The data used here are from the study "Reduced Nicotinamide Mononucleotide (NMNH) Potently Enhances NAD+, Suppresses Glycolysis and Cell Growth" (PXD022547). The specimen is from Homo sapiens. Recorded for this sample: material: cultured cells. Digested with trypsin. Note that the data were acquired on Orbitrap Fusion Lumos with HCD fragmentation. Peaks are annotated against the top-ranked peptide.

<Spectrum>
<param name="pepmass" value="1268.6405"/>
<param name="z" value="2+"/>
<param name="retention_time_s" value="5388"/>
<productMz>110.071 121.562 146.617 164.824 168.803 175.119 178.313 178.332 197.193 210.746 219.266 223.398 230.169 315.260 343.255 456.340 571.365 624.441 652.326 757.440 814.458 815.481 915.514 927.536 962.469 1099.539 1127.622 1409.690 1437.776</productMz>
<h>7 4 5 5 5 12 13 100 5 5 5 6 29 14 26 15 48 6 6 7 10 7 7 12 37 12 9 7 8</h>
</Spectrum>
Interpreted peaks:
- 571.365: b3
- 962.469: y8
- 230.169: intact tag
- 343.255: b1
- 456.340: b2
- 315.260: a1
- 927.536: b6
- 1099.539: y9
- 175.119: y1
- 814.458: b5
- 1127.622: b8
- 1437.776: b10
- 110.071: imm H
- 757.440: b4
Peptide call: [+229.1629]-LIDWGLAEFYHPGQEYNVR
Probability: 99%
Alternatives: none found
Molecular formula: C116[13C]4H171N28[15N]O32; Monoisotopic mass: 2535.2749 Da; Intensity explained: 57%; Neutral mass: 2535.266 Da; Residues the ladder does not order: A7-E8, F9-Y10, P12-V18